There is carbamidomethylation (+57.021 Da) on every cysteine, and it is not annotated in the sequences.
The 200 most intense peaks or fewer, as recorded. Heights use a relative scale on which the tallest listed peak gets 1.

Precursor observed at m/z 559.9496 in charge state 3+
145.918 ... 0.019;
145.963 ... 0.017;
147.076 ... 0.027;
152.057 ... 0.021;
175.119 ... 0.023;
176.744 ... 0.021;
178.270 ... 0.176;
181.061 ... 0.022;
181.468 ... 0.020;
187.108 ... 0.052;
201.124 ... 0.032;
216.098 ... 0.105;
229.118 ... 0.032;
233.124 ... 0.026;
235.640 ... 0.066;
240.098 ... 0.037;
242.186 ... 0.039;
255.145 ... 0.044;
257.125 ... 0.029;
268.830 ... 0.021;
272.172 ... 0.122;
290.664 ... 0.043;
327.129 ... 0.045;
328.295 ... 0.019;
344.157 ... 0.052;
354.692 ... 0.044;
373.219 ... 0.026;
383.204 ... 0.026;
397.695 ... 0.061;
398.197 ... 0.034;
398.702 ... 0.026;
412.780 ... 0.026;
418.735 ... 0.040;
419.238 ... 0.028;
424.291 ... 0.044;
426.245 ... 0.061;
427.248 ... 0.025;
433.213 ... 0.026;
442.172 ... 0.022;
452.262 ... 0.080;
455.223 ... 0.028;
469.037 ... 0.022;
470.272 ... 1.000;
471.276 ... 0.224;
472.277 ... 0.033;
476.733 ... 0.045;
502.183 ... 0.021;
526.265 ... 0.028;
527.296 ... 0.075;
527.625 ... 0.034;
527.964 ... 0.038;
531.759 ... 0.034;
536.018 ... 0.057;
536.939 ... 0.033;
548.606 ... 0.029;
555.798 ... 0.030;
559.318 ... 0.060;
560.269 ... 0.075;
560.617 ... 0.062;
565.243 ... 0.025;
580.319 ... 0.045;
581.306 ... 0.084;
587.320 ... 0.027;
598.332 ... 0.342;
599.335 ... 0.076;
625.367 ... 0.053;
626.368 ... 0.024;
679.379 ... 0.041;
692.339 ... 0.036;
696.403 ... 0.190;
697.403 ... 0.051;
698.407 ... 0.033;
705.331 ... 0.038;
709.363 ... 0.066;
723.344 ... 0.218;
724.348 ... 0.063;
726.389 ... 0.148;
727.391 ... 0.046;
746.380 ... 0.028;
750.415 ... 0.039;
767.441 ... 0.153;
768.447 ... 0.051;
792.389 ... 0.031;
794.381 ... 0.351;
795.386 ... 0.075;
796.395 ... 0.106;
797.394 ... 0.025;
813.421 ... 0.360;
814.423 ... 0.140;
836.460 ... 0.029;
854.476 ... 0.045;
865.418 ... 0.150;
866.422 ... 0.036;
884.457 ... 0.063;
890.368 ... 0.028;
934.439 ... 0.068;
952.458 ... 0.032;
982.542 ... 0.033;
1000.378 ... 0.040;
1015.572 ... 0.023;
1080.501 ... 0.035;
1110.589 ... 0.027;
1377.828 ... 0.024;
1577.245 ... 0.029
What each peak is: 470.272 [y4]; 813.421 [y7]; 794.381 [b7]; 598.332 [y5]; 471.276 [y4 isotope]; 723.344 [b6]; 696.403 [b7-H3PO4]; 767.441 [b8-H3PO4]; 865.418 [b8]; 726.389 [y6]; 814.423 [y7 isotope]; 272.172 [y2]; 796.395 [y7-NH3]; 216.098 [internal SQ]; 581.306 [y5-NH3]; 452.262 [y4-H2O]; 599.335 [y5 isotope]; 795.386 [b7 isotope]; 934.439 [b9-H2O]; 709.363 [y6-NH3]; 235.640 [y4^2]; 724.348 [b6 isotope]; 884.457 [y8]; 397.695 [b7^2]; 625.367 [b6-H3PO4]; 344.157 [internal SQQ]; 697.403 [b7-H3PO4 isotope]; 768.447 [b8-H3PO4 isotope]; 727.391 [y6 isotope]; 854.476 [b9-H3PO4]; 580.319 [y5-H2O]; 476.733 [b9^2]; 255.145 [y2-NH3]; 424.291 [b4-H3PO4]; 354.692 [y6-H2O^2]; 290.664 [y5-H2O^2]; 242.186 [b2]; 705.331 [b6-H2O]; 866.422 [b8 isotope]; 1080.501 [b10]; 398.197 [b7^2 isotope]; 698.407 [b7-H3PO4 2nd isotope]; 472.277 [y4 2nd isotope]; 201.124 [internal IS]; 952.458 [b9]; 555.798 [b11-H3PO4^2]; 257.125 [internal QQ]; 526.265 [y10-H2O^2]; 455.223 [internal QQPT]; 1110.589 [b11-H3PO4]; 398.702 [b7^2 2nd isotope]; 373.219 [y3]; 433.213 [b8^2]; 797.394 [y7-NH3 isotope]; 626.368 [b6-H3PO4 isotope]; 175.119 [y1]
Likeliest peptide: KLS(+79.97)ISNAASQQPTPR
Conf.: likely
Alternatives: KLSIS(+79.97)NAASQQPTPR (unlikely)
The peaks do not settle the modification site.
Measured neutral mass: 1676.827 Da

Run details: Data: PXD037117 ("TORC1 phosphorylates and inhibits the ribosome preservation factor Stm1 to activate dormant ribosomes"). Species listed for the study: Saccharomyces cerevisiae and Homo sapiens. The sample: extract: phosphopeptides (Fe(III)-IMAC enrichment). The data come from Orbitrap Fusion Lumos.